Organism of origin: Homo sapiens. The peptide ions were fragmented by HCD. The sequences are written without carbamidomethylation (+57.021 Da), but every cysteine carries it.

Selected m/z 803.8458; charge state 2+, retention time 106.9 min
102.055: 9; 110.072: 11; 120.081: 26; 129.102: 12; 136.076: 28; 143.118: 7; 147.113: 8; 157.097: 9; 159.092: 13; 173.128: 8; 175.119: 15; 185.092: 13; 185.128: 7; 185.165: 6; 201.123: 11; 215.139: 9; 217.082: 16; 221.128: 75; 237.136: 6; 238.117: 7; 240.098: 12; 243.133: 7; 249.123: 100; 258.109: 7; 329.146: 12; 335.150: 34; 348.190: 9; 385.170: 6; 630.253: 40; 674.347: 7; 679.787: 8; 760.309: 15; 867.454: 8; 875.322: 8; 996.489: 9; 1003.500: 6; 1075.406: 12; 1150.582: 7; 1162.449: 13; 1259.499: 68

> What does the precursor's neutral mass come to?
It comes to 1605.677 Da, via (m/z − 1.00728) × 2.

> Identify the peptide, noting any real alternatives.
{"TFVPSAEDFYDCR": "confident"}

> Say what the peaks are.
E immonium = 102.055 | F immonium = 120.081 | Y immonium = 136.076 | int. PS-CO = 157.097 | y1+ = 175.119 | int. PS = 185.092 | a2+ = 221.128 | b2+ = 249.123 | y2+ = 335.150 | b3+ = 348.190 | int. PSAE = 385.170 | y10++ = 630.253 | y11++ = 679.787 | y5+ = 760.309 | y8+ = 1075.406 | y9+ = 1162.449 | y10+ = 1259.499

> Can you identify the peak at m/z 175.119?
At m/z 175.119: y1+, corresponding to the last residue (R), charge 1+.